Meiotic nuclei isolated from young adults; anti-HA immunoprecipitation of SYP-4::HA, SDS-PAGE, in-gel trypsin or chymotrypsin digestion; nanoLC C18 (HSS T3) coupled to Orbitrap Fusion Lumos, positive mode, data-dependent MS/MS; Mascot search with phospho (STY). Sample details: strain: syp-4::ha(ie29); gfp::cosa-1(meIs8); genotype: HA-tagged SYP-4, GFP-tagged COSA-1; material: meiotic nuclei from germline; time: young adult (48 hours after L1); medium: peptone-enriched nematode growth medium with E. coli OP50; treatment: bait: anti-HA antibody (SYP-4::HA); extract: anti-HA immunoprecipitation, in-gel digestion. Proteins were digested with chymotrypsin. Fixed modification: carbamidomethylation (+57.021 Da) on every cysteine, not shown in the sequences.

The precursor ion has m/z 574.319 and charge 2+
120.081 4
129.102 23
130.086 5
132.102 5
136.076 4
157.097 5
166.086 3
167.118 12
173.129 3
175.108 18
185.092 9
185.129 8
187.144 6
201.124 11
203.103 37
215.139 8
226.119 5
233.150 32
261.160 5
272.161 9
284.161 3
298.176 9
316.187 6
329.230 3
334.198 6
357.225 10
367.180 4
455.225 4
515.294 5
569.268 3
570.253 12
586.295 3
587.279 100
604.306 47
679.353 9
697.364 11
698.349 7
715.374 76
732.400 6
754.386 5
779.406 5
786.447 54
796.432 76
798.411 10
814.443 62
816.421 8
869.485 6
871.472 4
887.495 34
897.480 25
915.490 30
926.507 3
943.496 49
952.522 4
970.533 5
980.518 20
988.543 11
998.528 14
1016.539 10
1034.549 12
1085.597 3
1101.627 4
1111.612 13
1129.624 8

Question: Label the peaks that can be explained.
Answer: 132.102 y1, 173.129 SI-CO internal, 175.108 TT-CO internal, 185.092 TT-H2O internal, 201.124 SI internal, 203.103 TT internal, 215.139 y2-H2O, 233.150 y2, 316.187 y3-H2O, 329.230 a3, 334.198 y3, 357.225 b3, 455.225 b4-NH3, 569.268 b5-H2O, 570.253 b5-NH3, 587.279 b5, 697.364 b6-H2O, 698.349 b6-NH3, 715.374 b6, 786.447 a7, 796.432 b7-H2O, 814.443 b7, 887.495 a8, 897.480 b8-H2O, 915.490 b8, 988.543 a9, 998.528 b9-H2O, 1016.539 b9

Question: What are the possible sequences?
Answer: RSIDDKVTTL
Chance of being right: 99%
Not ruled out: none found

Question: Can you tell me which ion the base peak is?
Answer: The ion b5 accounts for m/z 587.279: the first 5 residues (RSIDD), charge 1+.

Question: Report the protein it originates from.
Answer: Pinin/SDK/MemA protein domain-containing protein (pnn-1, Q95ZQ5), residues 21 to 30.

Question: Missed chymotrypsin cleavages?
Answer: Zero.